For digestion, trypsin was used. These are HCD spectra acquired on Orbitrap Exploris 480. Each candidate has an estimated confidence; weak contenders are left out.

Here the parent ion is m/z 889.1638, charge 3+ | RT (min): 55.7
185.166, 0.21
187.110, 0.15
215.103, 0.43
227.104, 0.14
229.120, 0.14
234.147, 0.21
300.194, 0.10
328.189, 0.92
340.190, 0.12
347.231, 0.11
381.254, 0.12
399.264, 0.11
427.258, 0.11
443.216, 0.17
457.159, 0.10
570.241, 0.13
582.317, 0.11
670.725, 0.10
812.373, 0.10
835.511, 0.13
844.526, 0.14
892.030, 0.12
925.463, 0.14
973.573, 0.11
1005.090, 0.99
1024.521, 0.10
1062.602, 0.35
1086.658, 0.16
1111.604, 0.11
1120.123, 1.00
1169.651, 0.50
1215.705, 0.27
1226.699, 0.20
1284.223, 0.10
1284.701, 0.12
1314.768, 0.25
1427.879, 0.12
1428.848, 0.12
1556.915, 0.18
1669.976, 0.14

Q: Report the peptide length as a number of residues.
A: 23 residues long.

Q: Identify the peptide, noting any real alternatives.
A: VDLVDDPELLELVELEVRELLSK
Match confidence: confident
Next best: none close

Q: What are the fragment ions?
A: 234.147 [y2], 347.231 [y3], 844.526 [y7], 973.573 [y8], 1086.658 [y9], 1215.705 [y10], 1314.768 [y11], 1556.915 [y13], 1669.976 [y14], 892.030 [y15²⁺], 1005.090 [y17²⁺], 1062.602 [y18²⁺], 1120.123 [y19²⁺], 1169.651 [y20²⁺], 215.103 [b2], 328.189 [b3], 427.258 [b4], 1111.604 [y19-NH3²⁺], 187.110 [a2], 300.194 [a3], 399.264 [a4], 227.104 [int PE], 229.120 [int DL], 340.190 [int PEL], 443.216 [int DLVD], 457.159 [int DDPE], 582.317 [int PELLE]

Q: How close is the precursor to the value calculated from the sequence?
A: Theoretical m/z = 889.1564, thus error = +8.3 ppm.

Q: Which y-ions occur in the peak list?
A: y2, y3, y7, y8, y9, y10, y11, y13, y14, y15, y17, y18, y19 and y20.